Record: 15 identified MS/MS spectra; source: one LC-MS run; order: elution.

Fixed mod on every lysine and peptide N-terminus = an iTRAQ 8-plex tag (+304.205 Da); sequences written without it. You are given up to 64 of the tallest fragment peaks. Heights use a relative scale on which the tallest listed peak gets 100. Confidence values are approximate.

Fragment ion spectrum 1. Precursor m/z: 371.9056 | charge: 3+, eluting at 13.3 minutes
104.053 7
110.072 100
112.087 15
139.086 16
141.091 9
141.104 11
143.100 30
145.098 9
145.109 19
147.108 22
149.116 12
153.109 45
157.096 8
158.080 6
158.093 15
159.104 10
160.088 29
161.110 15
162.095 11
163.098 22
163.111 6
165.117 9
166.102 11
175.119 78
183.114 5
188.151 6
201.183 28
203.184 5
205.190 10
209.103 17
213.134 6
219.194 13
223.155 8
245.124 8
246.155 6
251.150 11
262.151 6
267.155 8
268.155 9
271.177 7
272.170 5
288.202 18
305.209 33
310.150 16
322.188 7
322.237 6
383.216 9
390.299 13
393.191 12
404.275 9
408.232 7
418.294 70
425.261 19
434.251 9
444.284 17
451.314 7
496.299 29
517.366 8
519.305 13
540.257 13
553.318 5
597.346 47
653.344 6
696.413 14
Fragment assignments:
175.119 → y1 +R
288.202 → y2 +I
425.261 → y3 +H
213.134 → y3++
496.299 → y4 +A
597.346 → y5 +T
696.413 → y6 +V
418.294 → b1 +I
517.366 → b2 +V
158.093 → y1-NH3
271.177 → y2-NH3
408.232 → y3-NH3
390.299 → a1
209.103 → internal AH
223.155 → internal HI-CO
251.150 → internal HI
310.150 → internal TAH
322.188 → internal AHI
110.072 → H immonium
112.087 → R-NH3 immonium
Call: IVTAHIR [high, 99%]
Precursor error: -2.1 ppm
Matched intensity: 48%
Cleavages seen: 6 of 6
Precursor neutral mass: 1112.695 Da
Order not shown by the fragments: none

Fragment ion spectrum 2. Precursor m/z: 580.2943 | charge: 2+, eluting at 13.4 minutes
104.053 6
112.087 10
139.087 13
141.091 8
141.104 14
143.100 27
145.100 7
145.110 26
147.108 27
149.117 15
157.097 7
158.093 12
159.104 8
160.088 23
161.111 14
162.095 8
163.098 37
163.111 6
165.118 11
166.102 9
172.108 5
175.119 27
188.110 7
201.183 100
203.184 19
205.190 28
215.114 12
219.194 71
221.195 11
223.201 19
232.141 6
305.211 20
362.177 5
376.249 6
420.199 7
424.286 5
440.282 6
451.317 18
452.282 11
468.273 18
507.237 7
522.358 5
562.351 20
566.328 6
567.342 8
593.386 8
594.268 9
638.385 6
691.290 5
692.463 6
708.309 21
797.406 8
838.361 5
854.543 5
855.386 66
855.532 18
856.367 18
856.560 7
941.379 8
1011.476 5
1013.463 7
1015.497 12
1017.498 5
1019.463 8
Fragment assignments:
175.119 → y1 +R
232.141 → y2 +G
420.199 → y4 +GM
507.237 → y5 +S
594.268 → y6 +S
708.309 → y7 +N
452.282 → b1 +F
566.328 → b2 +N
797.406 → b5 +SSG
158.093 → y1-NH3
215.114 → y2-NH3
691.290 → y7-NH3
424.286 → a1
104.053 → M immonium
112.087 → R-NH3 immonium
305.211 → cleaved tag
Call: FNSSGMGR [fairly high, 90%]
Precursor error: -1.6 ppm
Matched intensity: 18%
Cleavages seen: 7 of 7
Precursor neutral mass: 1158.574 Da
Order not shown by the fragments: none

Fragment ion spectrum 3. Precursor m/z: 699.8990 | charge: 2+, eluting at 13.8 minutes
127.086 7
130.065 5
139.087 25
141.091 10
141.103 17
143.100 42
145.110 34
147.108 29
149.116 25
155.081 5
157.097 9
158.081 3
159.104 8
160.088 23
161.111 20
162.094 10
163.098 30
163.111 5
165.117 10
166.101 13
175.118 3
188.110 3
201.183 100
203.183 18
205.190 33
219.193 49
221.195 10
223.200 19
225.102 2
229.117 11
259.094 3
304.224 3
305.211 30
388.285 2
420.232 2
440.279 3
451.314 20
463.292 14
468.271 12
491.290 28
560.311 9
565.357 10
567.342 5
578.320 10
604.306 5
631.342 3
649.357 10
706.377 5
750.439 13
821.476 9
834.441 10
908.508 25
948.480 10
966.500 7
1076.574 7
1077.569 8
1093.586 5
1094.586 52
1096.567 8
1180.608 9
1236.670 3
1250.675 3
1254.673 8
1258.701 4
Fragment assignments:
451.314 → y1 +K
565.357 → y2 +N
750.439 → y4 +GQ
821.476 → y5 +A
908.508 → y6 +S
491.290 → b1 +W
578.320 → b2 +S
649.357 → b3 +A
706.377 → b4 +G
834.441 → b5 +Q
948.480 → b6 +N
560.311 → b2-H2O
631.342 → b3-H2O
463.292 → a1
305.211 → cleaved tag
Call: WSAGQNK [high, 99%]
Precursor error: -3.0 ppm
Matched intensity: 22%
Cleavages seen: 6 of 6
Precursor neutral mass: 1397.783 Da
Order not shown by the fragments: none

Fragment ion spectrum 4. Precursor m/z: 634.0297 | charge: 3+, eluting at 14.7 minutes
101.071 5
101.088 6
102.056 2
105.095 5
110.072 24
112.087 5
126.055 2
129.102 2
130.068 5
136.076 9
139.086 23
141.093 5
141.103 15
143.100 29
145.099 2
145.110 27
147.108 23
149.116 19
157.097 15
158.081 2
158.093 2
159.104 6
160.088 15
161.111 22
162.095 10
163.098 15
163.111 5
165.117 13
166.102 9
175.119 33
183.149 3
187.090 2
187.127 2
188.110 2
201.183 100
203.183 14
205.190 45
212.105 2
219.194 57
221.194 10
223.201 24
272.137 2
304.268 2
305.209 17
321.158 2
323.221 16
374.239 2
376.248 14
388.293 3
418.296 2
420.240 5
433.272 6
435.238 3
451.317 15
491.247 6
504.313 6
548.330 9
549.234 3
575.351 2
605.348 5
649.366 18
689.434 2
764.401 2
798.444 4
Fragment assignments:
175.119 → y1 +R
649.366 → y5
764.401 → y6 +D
376.248 → b1 +A
433.272 → b2 +G
504.313 → b3 +A
575.351 → b4 +A
158.093 → y1-NH3
321.158 → y2-NH3
102.056 → E immonium
112.087 → R-NH3 immonium
136.076 → Y immonium
Call: AGAAEKDTPLYR [fairly high, 90%]
Precursor error: -0.1 ppm
Matched intensity: 13%
Cleavages seen: 7 of 11
Precursor neutral mass: 1899.067 Da
Order not shown by the fragments: E5-K6, T8-Y11

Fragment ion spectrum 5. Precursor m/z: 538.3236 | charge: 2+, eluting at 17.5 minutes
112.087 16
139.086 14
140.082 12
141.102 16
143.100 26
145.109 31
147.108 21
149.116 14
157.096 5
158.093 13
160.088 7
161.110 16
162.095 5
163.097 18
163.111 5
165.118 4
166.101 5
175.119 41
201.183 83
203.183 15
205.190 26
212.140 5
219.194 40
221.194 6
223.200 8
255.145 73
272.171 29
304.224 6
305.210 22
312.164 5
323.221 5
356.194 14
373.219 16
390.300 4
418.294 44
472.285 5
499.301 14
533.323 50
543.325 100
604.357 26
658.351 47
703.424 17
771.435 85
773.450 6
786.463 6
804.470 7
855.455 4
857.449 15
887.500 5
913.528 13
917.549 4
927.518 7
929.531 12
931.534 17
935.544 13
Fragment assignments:
175.119 → y1 +R
272.171 → y2 +P
373.219 → y3 +T
472.285 → y4 +V
543.325 → y5 +A
658.351 → y6 +D
418.294 → b1 +I
533.323 → b2 +D
604.357 → b3 +A
703.424 → b4 +V
804.470 → b5 +T
158.093 → y1-NH3
255.145 → y2-NH3
356.194 → y3-NH3
786.463 → b5-H2O
390.300 → a1
112.087 → R-NH3 immonium
305.210 → cleaved tag
Call: IDAVTPR [high, 99%]
Precursor error: -1.3 ppm
Matched intensity: 47%
Cleavages seen: 6 of 6
Precursor neutral mass: 1074.633 Da
Order not shown by the fragments: none

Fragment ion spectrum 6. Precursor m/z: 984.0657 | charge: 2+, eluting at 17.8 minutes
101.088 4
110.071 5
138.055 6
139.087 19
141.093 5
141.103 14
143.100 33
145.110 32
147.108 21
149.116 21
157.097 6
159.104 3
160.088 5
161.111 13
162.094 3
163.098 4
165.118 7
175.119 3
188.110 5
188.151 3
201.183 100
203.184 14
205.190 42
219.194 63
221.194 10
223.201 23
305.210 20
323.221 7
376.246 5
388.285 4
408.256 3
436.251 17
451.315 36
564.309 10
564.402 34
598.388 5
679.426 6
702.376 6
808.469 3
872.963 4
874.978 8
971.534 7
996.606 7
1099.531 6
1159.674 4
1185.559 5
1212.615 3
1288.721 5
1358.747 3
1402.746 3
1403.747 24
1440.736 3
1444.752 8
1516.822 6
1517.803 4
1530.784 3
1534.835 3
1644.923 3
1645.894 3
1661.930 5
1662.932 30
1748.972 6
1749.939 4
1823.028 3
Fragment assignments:
451.315 → y1 +K
564.402 → y2 +I
679.426 → y3 +D
808.469 → y4 +E
971.534 → y5 +Y
436.251 → b1 +M
564.309 → b2 +Q
996.606 → b3 +K
1159.674 → b4 +Y
1288.721 → b5 +E
1403.747 → b6 +D
702.376 → b6++
1516.822 → b7 +I
408.256 → a1
305.210 → cleaved tag
Call: MQKYEDIK [fairly high, 90%]
Precursor error: -8.0 ppm
Matched intensity: 24%
Cleavages seen: 7 of 7
Precursor neutral mass: 1966.117 Da
Order not shown by the fragments: none

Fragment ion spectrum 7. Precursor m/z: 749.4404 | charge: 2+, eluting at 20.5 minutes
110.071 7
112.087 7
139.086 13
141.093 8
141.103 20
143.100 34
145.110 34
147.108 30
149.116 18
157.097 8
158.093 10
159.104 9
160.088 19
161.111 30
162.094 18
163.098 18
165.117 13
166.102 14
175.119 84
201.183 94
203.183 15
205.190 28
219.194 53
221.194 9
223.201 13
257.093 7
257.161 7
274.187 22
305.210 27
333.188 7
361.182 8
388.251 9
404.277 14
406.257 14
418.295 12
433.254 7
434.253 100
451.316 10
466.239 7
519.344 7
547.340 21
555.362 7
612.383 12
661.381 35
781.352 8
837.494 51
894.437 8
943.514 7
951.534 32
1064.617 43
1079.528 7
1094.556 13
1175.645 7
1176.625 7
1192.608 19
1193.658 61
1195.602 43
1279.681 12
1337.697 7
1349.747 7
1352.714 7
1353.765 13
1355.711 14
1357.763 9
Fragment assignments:
175.119 → y1 +R
274.187 → y2 +V
555.362 → y5 +PIA
612.383 → y6 +G
837.494 → y8 +PQ
951.534 → y9 +N
1064.617 → y10 +I
434.253 → b1 +E
547.340 → b2 +I
661.381 → b3 +N
943.514 → b6 +PQG
158.093 → y1-NH3
257.161 → y2-NH3
406.257 → a1
519.344 → a2
112.087 → R-NH3 immonium
305.210 → cleaved tag
Call: EINPQGPIAVR [high, 99%]
Precursor error: +3.0 ppm
Matched intensity: 37%
Cleavages seen: 7 of 10
Precursor neutral mass: 1496.866 Da
Order not shown by the fragments: P4-Q5, P7-A9

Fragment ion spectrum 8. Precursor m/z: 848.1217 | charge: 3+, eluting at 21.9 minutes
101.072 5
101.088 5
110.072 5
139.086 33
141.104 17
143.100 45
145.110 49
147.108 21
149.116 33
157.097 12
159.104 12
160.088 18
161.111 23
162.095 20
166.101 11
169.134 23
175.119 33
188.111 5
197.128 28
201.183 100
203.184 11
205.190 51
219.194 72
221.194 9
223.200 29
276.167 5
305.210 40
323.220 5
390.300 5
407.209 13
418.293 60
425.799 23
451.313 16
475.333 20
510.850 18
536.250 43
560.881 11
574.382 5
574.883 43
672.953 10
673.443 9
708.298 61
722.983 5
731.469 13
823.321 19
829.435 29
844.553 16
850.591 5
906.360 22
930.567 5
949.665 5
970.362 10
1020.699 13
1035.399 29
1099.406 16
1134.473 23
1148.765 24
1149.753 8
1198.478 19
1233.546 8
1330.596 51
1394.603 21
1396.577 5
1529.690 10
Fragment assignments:
175.119 → y1 +R
276.167 → y2 +T
407.209 → y3 +M
536.250 → y4 +E
708.298 → y6 +GD
823.321 → y7 +D
970.362 → y8 +M[+15.9949]
1099.406 → y9 +E
1198.478 → y10 +V
1394.603 → y12 +PV
418.293 → b1 +I
850.591 → b2 +K
425.799 → b2++
949.665 → b3 +V
475.333 → b3++
1020.699 → b4 +A
510.850 → b4++
1148.765 → b5 +Q
574.883 → b5++
672.953 → b7++ +PV
906.360 → y8-CH4SO
1035.399 → y9-CH4SO
1134.473 → y10-CH4SO
1233.546 → y11-CH4SO
1330.596 → y12-CH4SO
1529.690 → y14-CH4SO
390.300 → a1
731.469 → internal KVAQ
101.072 → Q immonium
Call: IKVAQPVVEM[+15.9949]DGDEMTR [high, 99%]
Precursor error: +1.6 ppm
Matched intensity: 44%
Cleavages seen: 14 of 16
Precursor neutral mass: 2541.343 Da
Order not shown by the fragments: P6-V7, G12-D13

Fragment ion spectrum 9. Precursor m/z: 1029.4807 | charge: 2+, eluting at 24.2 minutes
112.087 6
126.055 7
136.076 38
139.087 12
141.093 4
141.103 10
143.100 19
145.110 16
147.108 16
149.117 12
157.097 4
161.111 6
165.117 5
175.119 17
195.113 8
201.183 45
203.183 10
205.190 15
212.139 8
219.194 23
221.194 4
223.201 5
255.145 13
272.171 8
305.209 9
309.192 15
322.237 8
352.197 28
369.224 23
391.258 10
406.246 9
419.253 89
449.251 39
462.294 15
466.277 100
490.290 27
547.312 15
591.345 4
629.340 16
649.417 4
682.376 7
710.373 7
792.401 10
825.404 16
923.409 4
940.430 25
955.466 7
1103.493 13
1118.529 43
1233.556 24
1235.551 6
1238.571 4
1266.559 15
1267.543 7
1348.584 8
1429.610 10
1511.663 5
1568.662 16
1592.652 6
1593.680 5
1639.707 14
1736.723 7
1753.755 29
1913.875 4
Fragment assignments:
175.119 → y1 +R
272.171 → y2 +P
369.224 → y3 +P
466.277 → y4 +P
629.340 → y5 +Y
792.401 → y6 +Y
955.466 → y7 +Y
1118.529 → y8 +Y
1233.556 → y9 +D
1348.584 → y10 +D
1568.662 → y12 +GY
1639.707 → y13 +A
419.253 → b1 +N
490.290 → b2 +A
547.312 → b3 +G
710.373 → b4 +Y
825.404 → b5 +D
940.430 → b6 +D
1103.493 → b7 +Y
1266.559 → b8 +Y
1429.610 → b9 +Y
255.145 → y2-NH3
352.197 → y3-NH3
449.251 → y4-NH3
923.409 → b6-NH3
391.258 → a1
462.294 → a2
195.113 → internal PP
112.087 → R-NH3 immonium
136.076 → Y immonium
Call: NAGYDDYYYYPPPR [high, 99%]
Precursor error: -0.2 ppm
Matched intensity: 66%
Cleavages seen: 13 of 13
Precursor neutral mass: 2056.947 Da
Order not shown by the fragments: none

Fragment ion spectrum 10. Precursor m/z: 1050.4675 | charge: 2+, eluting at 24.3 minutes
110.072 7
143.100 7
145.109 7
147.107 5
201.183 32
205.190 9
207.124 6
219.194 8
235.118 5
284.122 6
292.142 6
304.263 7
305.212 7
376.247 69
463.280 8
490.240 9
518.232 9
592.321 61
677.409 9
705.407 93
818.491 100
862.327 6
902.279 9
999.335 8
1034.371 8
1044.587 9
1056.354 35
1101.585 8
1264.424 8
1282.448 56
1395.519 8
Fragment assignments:
902.279 → y9
999.335 → y10 +P
1056.354 → y11 +G
1282.448 → y13 +PE
1395.519 → y14 +L
376.247 → b1 +A
463.280 → b2 +S
592.321 → b3 +E
705.407 → b4 +L
818.491 → b5 +L
1044.587 → b7 +PE
1264.424 → y13-H2O
677.409 → a4
207.124 → internal PH-CO
235.118 → internal PH
284.122 → internal PEG
292.142 → internal GPH
518.232 → internal PEGPH
110.072 → H immonium
305.212 → cleaved tag
Call: ASELLPEGPHGGDDGDDD [fairly high, 90%]
Precursor error: -1.4 ppm
Matched intensity: 83%
Cleavages seen: 8 of 17
Precursor neutral mass: 2098.920 Da
Order not shown by the fragments: P6-E7, H10-D18

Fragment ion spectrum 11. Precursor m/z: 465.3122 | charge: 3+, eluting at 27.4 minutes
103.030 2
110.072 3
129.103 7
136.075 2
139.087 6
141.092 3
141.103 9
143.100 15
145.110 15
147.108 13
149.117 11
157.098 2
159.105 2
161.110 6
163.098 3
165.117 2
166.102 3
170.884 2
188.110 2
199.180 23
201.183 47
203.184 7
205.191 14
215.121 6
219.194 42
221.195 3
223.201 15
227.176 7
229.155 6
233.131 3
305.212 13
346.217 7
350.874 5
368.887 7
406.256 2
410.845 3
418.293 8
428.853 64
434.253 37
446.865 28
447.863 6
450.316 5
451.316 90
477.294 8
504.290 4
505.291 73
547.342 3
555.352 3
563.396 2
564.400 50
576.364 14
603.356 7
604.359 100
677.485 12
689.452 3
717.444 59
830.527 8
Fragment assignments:
451.316 → y1 +K
564.400 → y2 +L
677.485 → y3 +L
434.253 → b1 +E
505.291 → b2 +A
604.359 → b3 +V
717.444 → b4 +L
830.527 → b5 +L
406.256 → a1
477.294 → a2
576.364 → a3
689.452 → a4
199.180 → internal LL-CO
227.176 → internal LL
305.212 → cleaved tag
Call: EAVLLLK [high, 98%]
Precursor error: -1.3 ppm
Matched intensity: 56%
Cleavages seen: 6 of 6
Precursor neutral mass: 1392.915 Da
Order not shown by the fragments: none

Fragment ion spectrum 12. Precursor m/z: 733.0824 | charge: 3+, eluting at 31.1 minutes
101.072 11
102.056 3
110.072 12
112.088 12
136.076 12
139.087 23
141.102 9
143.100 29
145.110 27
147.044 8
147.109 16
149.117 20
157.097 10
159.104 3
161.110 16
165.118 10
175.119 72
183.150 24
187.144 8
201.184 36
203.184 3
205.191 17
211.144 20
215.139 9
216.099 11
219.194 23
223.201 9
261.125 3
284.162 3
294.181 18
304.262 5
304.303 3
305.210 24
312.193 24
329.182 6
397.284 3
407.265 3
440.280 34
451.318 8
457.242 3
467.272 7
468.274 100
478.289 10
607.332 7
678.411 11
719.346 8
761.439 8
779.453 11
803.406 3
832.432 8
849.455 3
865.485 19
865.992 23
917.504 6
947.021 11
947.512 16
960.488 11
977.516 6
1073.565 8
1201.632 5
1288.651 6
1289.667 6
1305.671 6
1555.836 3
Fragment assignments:
175.119 → y1 +R
478.289 → y3 +FR
607.332 → y4 +E
849.455 → y6 +IE
977.516 → y7 +Q
1305.671 → y10 +SQL
865.485 → y14++
468.274 → b1 +Y
678.411 → b3 +PL
779.453 → b4 +T
719.346 → y5-NH3
832.432 → y6-NH3
960.488 → y7-NH3
1073.565 → y8-NH3
1201.632 → y9-NH3
1288.651 → y10-NH3
761.439 → b4-H2O
440.280 → a1
294.181 → internal PLT-H2O
312.193 → internal PLT
329.182 → internal ISQ
457.242 → internal SQLQ
101.072 → Q immonium
102.056 → E immonium
112.088 → R-NH3 immonium
136.076 → Y immonium
305.210 → cleaved tag
865.992 → y14++ iso1
Call: YPLTISQLQIEEFRR [high, 99%]
Precursor error: +2.0 ppm
Matched intensity: 53%
Cleavages seen: 9 of 14
Precursor neutral mass: 2196.225 Da
Order not shown by the fragments: P2-L3, S6-L8, I10-E11, F13-R14

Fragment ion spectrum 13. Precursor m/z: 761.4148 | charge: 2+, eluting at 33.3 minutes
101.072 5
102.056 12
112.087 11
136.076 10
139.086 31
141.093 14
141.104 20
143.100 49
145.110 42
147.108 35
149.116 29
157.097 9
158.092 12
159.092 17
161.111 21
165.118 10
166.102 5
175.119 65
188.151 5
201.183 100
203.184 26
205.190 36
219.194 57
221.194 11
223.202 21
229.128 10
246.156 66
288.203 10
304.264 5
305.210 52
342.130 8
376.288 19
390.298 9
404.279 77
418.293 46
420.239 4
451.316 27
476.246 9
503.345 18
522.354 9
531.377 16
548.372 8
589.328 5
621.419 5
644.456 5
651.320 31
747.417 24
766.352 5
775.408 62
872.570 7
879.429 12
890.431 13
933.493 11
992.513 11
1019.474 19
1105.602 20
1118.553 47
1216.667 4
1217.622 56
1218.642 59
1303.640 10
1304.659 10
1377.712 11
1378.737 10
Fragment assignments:
175.119 → y1 +R
246.156 → y2 +A
476.246 → y4 +TE
589.328 → y5 +L
775.408 → y6 +W
890.431 → y7 +D
1019.474 → y8 +E
1118.553 → y9 +V
404.279 → b1 +V
503.345 → b2 +V
747.417 → b4 +ED
933.493 → b5 +W
158.092 → y1-NH3
229.128 → y2-NH3
376.288 → a1
102.056 → E immonium
112.087 → R-NH3 immonium
159.092 → W immonium
305.210 → cleaved tag
Call: VVEDWLTEAR [high, 99%]
Precursor error: +0.6 ppm
Matched intensity: 37%
Cleavages seen: 8 of 9
Precursor neutral mass: 1520.815 Da
Order not shown by the fragments: T7-E8

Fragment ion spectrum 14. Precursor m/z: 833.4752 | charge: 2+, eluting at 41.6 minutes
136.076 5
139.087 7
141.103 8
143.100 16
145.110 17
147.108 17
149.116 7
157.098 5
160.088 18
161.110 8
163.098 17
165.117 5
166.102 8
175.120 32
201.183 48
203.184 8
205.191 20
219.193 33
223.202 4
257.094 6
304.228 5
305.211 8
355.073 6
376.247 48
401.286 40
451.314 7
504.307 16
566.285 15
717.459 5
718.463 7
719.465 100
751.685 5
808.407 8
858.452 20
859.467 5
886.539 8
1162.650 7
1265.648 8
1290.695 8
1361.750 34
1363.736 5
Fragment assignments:
175.120 → y1 +R
401.286 → y3 +LI
886.539 → y8
1162.650 → y10 +FE
1290.695 → y11 +Q
376.247 → b1 +A
504.307 → b2 +Q
1265.648 → b9
1361.750 → b10-NH3
305.211 → cleaved tag
Call: AQFESIVADLIR [fairly high, 90%]
Precursor error: -2.7 ppm
Matched intensity: 32%
Cleavages seen: 5 of 11
Precursor neutral mass: 1664.936 Da
Order not shown by the fragments: F3-E4, S5-D9

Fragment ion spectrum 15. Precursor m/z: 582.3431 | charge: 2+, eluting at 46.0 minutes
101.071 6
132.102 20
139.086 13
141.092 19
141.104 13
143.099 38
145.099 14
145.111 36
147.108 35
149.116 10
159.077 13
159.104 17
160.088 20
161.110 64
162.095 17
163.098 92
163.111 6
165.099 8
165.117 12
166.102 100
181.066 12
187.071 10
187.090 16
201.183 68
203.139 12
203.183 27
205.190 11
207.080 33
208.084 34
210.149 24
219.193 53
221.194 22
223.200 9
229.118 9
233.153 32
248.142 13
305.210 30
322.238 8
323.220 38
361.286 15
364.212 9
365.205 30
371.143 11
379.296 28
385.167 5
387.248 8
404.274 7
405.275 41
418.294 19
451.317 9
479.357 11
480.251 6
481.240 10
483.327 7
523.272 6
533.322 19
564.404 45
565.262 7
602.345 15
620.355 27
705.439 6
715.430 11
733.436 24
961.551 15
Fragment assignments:
132.102 → y1 +L
203.139 → y2 +A
418.294 → b1 +I
533.322 → b2 +D
620.355 → b3 +S
733.436 → b4 +L
961.551 → b6 +LD
602.345 → b3-H2O
715.430 → b4-H2O
705.439 → a4
305.210 → cleaved tag
Call: IDSLLDAL [fairly high, 90%]
Precursor error: -3.1 ppm
Matched intensity: 14%
Cleavages seen: 6 of 7
Precursor neutral mass: 1162.672 Da
Order not shown by the fragments: L5-D6

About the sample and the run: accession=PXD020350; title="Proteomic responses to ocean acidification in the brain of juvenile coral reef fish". The material is from Acanthochromis polyacanthus. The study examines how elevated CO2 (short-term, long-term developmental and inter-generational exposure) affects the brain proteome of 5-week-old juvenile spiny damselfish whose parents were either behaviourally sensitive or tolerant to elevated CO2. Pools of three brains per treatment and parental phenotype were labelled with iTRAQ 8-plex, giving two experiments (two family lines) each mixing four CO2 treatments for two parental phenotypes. Enzyme used for proteolysis: trypsin. Instrument | Q Exactive HF.